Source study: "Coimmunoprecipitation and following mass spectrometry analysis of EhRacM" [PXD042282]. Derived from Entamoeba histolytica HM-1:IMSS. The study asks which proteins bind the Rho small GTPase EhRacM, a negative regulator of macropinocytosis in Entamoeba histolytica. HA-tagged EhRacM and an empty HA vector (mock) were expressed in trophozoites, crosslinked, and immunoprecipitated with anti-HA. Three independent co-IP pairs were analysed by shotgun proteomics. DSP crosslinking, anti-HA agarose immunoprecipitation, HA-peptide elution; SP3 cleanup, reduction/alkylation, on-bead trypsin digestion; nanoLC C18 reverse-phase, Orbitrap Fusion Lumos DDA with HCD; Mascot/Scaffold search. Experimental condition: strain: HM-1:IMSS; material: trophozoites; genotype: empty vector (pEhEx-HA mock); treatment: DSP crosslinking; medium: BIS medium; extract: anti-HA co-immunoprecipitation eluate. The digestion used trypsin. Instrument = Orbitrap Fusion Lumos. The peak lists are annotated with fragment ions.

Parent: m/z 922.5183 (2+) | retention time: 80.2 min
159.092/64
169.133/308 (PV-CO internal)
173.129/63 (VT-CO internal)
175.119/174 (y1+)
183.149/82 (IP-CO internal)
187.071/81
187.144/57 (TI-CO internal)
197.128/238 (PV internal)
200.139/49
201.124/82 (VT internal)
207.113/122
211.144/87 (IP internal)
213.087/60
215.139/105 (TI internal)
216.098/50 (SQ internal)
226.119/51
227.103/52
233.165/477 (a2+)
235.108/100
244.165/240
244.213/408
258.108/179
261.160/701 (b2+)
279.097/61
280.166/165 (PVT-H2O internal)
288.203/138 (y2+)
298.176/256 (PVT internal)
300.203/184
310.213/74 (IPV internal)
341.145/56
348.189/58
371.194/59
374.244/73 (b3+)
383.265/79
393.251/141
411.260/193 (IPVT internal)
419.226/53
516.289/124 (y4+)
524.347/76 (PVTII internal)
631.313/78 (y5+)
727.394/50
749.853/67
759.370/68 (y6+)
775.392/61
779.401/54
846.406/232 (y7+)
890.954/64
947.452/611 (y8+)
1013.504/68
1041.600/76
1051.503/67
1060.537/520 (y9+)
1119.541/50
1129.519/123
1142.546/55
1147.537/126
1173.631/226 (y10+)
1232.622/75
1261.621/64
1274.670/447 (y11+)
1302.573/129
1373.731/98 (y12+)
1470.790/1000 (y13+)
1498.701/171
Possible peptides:
  IFIPVTIITSQDNNIR, 0.99
Modifications: none | Precursor error: +0.9 ppm | Intensity explained: 67% | Bonds covered: 13 of 15 | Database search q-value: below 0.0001 | Protein: WW domain-containing protein (EHI_068340, C4LU27) | Species: Entamoeba histolytica | Stretches of unproven order: I1-F2
Likely co-fragmented peptide: AYLPVC[+57.0215]ESFGFTADLR (2+, m/z 923.45): b2+ (235.108), b3+ (348.189), y7+ (779.401), y9+ (1013.504), y10+ (1142.546), y11+ (1302.573), y13+ (1498.701)